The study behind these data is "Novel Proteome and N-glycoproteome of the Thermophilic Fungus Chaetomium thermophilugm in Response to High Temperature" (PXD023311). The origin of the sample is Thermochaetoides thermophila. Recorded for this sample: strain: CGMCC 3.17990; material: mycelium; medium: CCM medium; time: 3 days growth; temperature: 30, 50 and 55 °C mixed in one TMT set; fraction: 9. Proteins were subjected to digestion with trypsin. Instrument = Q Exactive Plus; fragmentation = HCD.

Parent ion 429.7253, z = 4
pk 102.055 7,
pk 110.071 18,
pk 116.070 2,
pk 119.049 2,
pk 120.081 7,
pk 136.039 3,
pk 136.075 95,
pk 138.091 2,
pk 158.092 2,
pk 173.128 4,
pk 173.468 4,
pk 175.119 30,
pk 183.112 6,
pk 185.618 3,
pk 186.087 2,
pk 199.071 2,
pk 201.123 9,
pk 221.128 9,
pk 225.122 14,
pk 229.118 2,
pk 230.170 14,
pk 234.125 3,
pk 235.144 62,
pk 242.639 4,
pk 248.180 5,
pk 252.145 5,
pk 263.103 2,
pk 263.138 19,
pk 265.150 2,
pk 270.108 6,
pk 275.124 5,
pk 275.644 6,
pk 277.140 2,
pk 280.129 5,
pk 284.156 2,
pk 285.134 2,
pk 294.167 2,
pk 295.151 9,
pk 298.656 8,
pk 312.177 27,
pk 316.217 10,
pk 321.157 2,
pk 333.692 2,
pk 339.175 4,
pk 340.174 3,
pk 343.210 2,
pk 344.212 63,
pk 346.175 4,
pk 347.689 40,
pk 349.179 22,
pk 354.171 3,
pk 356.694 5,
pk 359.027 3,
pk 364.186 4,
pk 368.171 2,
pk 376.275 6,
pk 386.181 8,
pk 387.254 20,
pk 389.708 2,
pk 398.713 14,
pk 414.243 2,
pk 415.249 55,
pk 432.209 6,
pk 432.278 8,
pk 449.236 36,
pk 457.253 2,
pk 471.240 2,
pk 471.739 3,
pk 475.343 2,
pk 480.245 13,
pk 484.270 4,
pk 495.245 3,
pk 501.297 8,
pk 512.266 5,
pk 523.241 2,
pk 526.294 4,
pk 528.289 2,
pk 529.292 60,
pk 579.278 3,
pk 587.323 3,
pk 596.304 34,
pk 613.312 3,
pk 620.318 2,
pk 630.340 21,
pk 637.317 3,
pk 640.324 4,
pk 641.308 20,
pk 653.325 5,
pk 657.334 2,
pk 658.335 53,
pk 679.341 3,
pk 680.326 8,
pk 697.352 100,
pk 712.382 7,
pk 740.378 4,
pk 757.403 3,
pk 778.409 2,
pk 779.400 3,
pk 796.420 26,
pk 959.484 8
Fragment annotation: {"y1": 175.119, "y2": 312.177, "y3": 449.236, "y3(2+)": 225.122, "y4": 596.304, "y4(2+)": 298.656, "y5": 697.352, "y5(2+)": 349.179, "y6": 796.420, "y6(2+)": 398.713, "y7": 959.484, "y7(2+)": 480.245, "b1": 344.212, "b2": 415.249, "b3": 529.292, "b4": 658.335, "b5": 757.403, "y1-NH3": 158.092, "y2-H2O": 294.167, "y2-NH3": 295.151, "y3-NH3": 432.209, "y4-NH3": 579.278, "y5-H2O": 679.341, "y5-NH3": 680.326, "y5-H2O(2+)": 340.174, "y6-H2O": 778.409, "y6-NH3": 779.400, "y6-H2O(2+)": 389.708, "y7-H2O(2+)": 471.240, "b3-NH3": 512.266, "b4-H2O": 640.324, "b4-NH3": 641.308, "b5-NH3": 740.378, "a1": 316.217, "a2": 387.254, "a3": 501.297, "a4": 630.340, "internal-VT-CO": 173.128, "internal-VT-H2O": 183.112, "internal-AN": 186.087, "internal-VT": 201.123, "internal-EV": 229.118, "internal-VY-CO": 235.144, "internal-VY": 263.138, "internal-HH": 275.124, "internal-FH": 285.134, "internal-YVT-H2O": 346.175, "internal-YVT": 364.186, "internal-TFH-H2O": 368.171, "internal-TFH": 386.181, "internal-TFHH": 523.241, "imm. E": 102.055, "imm. H": 110.071, "imm. F": 120.081, "imm. Y": 136.075, "cleaved tag": 230.170}
Potential peptides:
#1 [+229.1629]-NANEVYVTFHHR (prob. 0.99)
PTMs: a TMT 6/10/11-plex tag on the N-terminus | Theoretical neutral mass: 1714.8742 Da | Precursor error: -1.2 ppm | Intensity explained: 83% | Cleavages seen: 11 of 11 | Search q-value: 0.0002 | From protein: Glucoamylase (CTHT_0002240, G0RZA2) | Species: Chaetomium thermophilum | Neutral mass: 1714.872 Da | Order not shown by the fragments: none